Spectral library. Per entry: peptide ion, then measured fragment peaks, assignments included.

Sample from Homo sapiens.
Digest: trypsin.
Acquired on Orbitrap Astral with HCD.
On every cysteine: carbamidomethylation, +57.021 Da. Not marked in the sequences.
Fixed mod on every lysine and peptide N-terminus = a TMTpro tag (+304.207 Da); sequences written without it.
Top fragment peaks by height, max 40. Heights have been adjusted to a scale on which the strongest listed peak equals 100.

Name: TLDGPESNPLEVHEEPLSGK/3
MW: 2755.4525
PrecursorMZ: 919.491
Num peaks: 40
110.071 37 imm. H
183.148 12 int(PL-CO)
211.143 19 int(PL)
230.171 22
233.182 13
295.143 13
340.185 20 int(PLE)
396.155 12 int(HEE)
406.264 27 b1
434.258 29
451.320 21 y1
459.245 15
508.344 23 y2
533.302 15
595.375 16 y3
599.796 22
634.374 43 b3
635.358 18
691.400 13 b4
749.397 37
805.516 83 y5
820.479 15
834.419 15
847.434 23 b13 2+
889.312 23
896.996 19
908.143 14
916.544 12 y6-H2O
928.967 100
934.547 18 y6
962.215 13
962.982 14
1063.598 24 y7
1101.547 15 b8-NH3
1118.566 55 b8
1178.123 18
1200.651 26 y8
1288.616 13
1291.656 12
1409.724 15
Estimated confidence: very strong, 99%